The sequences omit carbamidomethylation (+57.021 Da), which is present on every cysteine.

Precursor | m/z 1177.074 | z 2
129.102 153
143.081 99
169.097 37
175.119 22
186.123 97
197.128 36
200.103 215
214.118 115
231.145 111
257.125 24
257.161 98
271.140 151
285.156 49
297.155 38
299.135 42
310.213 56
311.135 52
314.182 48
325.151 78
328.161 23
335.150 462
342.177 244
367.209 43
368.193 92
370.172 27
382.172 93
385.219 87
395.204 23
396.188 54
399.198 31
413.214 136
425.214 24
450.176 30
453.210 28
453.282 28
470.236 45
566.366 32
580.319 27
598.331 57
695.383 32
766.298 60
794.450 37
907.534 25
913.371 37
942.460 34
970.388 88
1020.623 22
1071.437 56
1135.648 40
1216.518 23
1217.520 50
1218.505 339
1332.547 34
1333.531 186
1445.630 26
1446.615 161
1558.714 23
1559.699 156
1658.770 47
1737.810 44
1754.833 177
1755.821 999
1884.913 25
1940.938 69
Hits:
#1 AAAQAGKPVLLDFTGFGCVN[Deamidated]CR (99%)
Modified residues: deamidation on N20 | Intensity explained: 80% | Measured neutral mass: 2352.133 Da | Stretches of unproven order: G17-V19
Peak labels:
| m/z | ion |
|---|---|
| 175.119 | y1 |
| 335.150 | y2 |
| 450.176 | y3 |
| 766.298 | y6 |
| 913.371 | y7 |
| 970.388 | y8 |
| 1071.437 | y9 |
| 1218.505 | y10 |
| 1333.531 | y11 |
| 1446.615 | y12 |
| 1559.699 | y13 |
| 1658.770 | y14 |
| 1755.821 | y15 |
| 942.460 | y16²⁺ |
| 1940.938 | y17 |
| 143.081 | b2 |
| 214.118 | b3 |
| 342.177 | b4 |
| 413.214 | b5 |
| 470.236 | b6 |
| 598.331 | b7 |
| 695.383 | b8 |
| 794.450 | b9 |
| 907.534 | b10 |
| 1020.623 | b11 |
| 1135.648 | b12 |
| 1737.810 | y15-H2O |
| 325.151 | b4-NH3 |
| 395.204 | b5-H2O |
| 396.188 | b5-NH3 |
| 453.210 | b6-NH3 |
| 580.319 | b7-H2O |
| 186.123 | a3 |
| 314.182 | a4 |
| 385.219 | a5 |
| 197.128 | int PV |
| 200.103 | int AQ |
| 257.125 | int QAG |
| 257.161 | int AGK |
| 271.140 | int AAQ |
| 310.213 | int PVL |
| 328.161 | int AQAG |

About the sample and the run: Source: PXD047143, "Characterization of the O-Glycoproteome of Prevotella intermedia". The sample was obtained from Prevotella intermedia ATCC 25611 = DSM 20706. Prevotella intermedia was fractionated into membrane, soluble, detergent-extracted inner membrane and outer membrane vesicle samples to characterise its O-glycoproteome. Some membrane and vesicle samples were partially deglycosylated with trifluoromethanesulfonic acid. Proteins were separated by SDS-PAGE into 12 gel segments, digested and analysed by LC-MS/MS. Sample conditions: strain: ATCC 25611. Digestion was done with trypsin. The mass spectrometer was Orbitrap Fusion Lumos.